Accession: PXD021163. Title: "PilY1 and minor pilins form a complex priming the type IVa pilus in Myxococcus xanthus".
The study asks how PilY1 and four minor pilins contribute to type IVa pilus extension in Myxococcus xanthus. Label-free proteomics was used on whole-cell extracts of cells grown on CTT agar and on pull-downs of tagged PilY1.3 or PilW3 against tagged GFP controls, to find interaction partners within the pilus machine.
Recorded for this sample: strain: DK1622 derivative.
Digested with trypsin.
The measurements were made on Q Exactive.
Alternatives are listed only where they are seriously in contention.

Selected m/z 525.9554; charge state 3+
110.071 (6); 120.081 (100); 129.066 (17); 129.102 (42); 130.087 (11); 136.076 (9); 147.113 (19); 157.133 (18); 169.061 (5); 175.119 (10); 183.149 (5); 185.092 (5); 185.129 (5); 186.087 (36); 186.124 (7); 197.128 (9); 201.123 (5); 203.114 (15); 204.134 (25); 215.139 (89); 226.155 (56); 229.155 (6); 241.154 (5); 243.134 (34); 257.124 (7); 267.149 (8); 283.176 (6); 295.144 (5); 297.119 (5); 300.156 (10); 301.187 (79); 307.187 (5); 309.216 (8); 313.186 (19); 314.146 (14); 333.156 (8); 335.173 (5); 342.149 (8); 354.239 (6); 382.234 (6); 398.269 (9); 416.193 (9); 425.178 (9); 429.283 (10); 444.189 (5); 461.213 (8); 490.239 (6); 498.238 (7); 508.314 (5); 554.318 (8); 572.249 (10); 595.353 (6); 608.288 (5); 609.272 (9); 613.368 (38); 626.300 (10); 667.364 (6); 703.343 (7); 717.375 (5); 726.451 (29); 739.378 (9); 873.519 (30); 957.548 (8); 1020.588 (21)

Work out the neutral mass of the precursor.
1574.844 Da, the result of (m/z minus 1.00728) times 3.

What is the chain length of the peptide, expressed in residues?
It contains 15 residues.

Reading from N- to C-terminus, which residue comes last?
The residue is lysine (K).

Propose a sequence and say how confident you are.
LEGAGQFFLSPKPGK
Match probability: 0.99

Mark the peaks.
immonium F at 120.081, int(GA) at 129.066, y1-H2O at 129.102, y1-NH3 at 130.087, y1 at 147.113, int(SP) at 185.092, int(GQ) at 186.087, y2-H2O at 186.124, int(LS) at 201.123, y2 at 204.134, a2 at 215.139, int(PK) at 226.155, b2 at 243.134, int(AGQ) at 257.124, int(FF-CO) at 267.149, y3-H2O at 283.176, int(FF) at 295.144, b3 at 300.156, y3 at 301.187, y6++ at 307.187, int(SPK) at 313.186, int(GAGQ) at 314.146, int(GQF) at 333.156, y4 at 429.283, y6-H2O at 595.353, y6 at 613.368, y13++ at 667.364, b7 at 703.343, y7 at 726.451, y8 at 873.519, y9 at 1020.588

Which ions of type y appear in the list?
y1, y2, y3, y4, y6, y7, y8, y9 and y13.

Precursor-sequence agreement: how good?
Calc. m/z 525.9558, error -0.8 ppm.

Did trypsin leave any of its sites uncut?
The peptide contains none.

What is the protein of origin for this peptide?
Outer membrane protein beta-barrel domain-containing protein (MXAN_4092, Q1D503), residues 260 to 274.